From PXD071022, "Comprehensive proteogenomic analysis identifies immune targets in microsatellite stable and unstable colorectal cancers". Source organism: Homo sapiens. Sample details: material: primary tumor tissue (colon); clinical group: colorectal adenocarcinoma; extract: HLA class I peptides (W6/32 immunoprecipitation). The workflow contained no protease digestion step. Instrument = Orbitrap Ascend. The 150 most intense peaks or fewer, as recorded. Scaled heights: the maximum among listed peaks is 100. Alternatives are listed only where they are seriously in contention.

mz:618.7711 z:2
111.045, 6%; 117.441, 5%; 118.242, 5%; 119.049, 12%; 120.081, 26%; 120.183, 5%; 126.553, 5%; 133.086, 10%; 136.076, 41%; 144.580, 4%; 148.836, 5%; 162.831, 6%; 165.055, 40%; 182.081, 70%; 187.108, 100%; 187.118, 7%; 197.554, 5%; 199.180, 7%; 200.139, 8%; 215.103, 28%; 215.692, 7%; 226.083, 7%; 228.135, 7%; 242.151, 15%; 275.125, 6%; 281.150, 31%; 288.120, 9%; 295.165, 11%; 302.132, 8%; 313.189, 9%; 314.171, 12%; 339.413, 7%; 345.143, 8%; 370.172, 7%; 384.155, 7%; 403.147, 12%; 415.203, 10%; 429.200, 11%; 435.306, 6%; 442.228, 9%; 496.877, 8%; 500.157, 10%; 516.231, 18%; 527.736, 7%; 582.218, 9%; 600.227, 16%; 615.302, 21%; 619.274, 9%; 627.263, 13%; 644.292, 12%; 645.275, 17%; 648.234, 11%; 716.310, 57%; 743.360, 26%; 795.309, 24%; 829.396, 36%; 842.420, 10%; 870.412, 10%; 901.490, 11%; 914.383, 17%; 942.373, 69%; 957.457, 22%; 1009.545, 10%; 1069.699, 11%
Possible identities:
* HHEEDFFLY	99%
Elemental formula: C59H73N13O17
Calculated monoisotopic mass: 1235.5247 Da
Intensity explained: 26%
Bonds covered: 5 of 8
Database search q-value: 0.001
Organism: Homo sapiens
Stretches of unproven order: E3-D5
Fragment matches:
- 182.081: y1
- 942.373: b7
- 136.076: immonium Y
- 120.081: immonium F
- 795.309: b6
- 914.383: a7
- 648.234: b5
- 295.165: y2
- 275.125: b2
Another precursor seems to contribute: DVVDSEALQVY, 2+, precursor 619.30. Ions: b2 215.103, y2 281.150, b3 314.171, b4 429.200, b5 516.231, b6 645.275, b7 716.310, b8 829.396, b9 957.457